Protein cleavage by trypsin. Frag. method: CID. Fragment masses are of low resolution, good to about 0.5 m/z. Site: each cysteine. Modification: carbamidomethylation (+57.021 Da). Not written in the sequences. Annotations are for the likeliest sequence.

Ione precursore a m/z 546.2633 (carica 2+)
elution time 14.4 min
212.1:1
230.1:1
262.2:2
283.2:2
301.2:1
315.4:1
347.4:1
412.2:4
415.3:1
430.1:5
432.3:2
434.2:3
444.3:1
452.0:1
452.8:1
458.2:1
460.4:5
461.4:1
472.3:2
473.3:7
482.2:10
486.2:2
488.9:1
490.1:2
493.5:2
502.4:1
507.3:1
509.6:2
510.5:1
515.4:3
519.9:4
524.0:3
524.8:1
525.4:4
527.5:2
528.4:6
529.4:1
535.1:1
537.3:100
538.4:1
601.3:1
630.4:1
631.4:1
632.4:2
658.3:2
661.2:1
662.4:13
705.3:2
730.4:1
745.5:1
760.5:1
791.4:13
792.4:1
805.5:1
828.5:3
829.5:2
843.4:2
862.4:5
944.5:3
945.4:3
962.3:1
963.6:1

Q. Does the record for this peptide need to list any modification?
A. No, none to report.

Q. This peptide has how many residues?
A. The peptide is 11 residues long.

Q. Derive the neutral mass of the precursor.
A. The neutral mass is 1090.512 Da, from (m/z − 1.00728) × 2.

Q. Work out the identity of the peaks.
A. b4-H2O 283.2, b5-H2O 412.2, b5 430.1, y4 434.2, y9²⁺ 482.2, b6-H2O 525.4, precursor-H2O²⁺ 537.3, y6 662.4, y7 791.4, y7 isotope 792.4, y8 862.4

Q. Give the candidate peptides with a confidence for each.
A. GATAEIDSAEK (0.99)

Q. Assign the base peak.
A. The peak at m/z 537.3 is assigned to precursor-H2O²⁺, which represents the whole peptide after loss of water.

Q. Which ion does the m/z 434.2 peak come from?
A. Ion y4 is the peak at m/z 434.2: the last 4 residues (SAEK), charge 1+.

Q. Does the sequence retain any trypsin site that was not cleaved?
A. No.

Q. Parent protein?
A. Uncharacterized protein YdhK (ydhK, O05503), residues 164 to 174.